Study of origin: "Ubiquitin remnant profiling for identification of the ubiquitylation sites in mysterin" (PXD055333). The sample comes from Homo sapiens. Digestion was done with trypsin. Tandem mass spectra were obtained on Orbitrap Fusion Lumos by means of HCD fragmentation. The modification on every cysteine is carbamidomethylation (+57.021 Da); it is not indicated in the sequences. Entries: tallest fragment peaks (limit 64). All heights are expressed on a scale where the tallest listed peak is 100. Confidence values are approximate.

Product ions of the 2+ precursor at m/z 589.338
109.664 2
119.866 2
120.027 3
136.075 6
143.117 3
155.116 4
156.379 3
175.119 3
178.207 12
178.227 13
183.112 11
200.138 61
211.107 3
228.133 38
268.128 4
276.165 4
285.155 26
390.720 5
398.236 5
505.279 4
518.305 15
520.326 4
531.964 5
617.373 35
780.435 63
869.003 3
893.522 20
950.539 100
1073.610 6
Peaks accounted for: y1+ at 175.119, y2+ at 276.165, y3+ at 518.305, y4+ at 617.373, y5+ at 780.435, y5++ at 390.720, y6+ at 893.522, y7+ at 950.539, b2+ at 228.133, b3+ at 285.155, b4+ at 398.236, b2-NH3+ at 211.107, b3-NH3+ at 268.128, a2+ at 200.138, int(YVK[+114.0429]) at 505.279, immonium Y at 136.075
Best candidate: NLGLYVK[+114.0429]TR, probability 0.99
Theoretical neutral mass: 1176.6615 Da
Matched intensity: 85%
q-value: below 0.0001
Protein match: Neutral alpha-glucosidase AB (GANAB, Q14697)
Precursor neutral mass: 1176.661 Da